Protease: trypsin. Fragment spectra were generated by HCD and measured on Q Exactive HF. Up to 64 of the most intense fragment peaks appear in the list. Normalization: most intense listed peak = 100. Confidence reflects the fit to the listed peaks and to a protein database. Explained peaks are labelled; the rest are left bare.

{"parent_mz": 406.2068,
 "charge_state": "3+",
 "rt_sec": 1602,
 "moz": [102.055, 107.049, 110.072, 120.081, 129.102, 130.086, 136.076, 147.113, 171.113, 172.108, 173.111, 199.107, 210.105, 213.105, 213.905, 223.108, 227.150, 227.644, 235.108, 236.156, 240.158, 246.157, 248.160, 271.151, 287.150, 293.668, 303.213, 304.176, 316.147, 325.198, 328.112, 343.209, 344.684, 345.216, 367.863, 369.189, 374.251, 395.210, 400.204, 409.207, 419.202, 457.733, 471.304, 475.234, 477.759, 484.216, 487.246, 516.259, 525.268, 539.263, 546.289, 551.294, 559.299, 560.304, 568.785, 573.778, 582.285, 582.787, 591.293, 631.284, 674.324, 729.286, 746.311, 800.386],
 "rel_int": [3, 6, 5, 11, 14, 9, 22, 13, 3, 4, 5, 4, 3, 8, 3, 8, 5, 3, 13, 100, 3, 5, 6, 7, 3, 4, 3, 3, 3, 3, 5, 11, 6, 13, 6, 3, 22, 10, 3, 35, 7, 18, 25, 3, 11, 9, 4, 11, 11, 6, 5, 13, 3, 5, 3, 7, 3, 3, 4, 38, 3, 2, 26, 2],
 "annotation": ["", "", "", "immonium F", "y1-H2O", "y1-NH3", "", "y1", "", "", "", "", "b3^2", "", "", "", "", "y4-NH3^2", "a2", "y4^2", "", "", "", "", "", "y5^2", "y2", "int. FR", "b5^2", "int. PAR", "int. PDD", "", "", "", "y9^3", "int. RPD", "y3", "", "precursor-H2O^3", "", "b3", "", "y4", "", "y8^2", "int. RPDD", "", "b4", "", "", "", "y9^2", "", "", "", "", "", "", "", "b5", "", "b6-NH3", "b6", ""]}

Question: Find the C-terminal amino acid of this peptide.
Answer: It is lysine (K).

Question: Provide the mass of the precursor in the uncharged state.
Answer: 1215.599 Da. Working: subtract the proton mass 1.00728 from the m/z, then multiply by 3.

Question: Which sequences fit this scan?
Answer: N[Deamidated]FRPDDPARK
Probability: 99%
Alternatives: -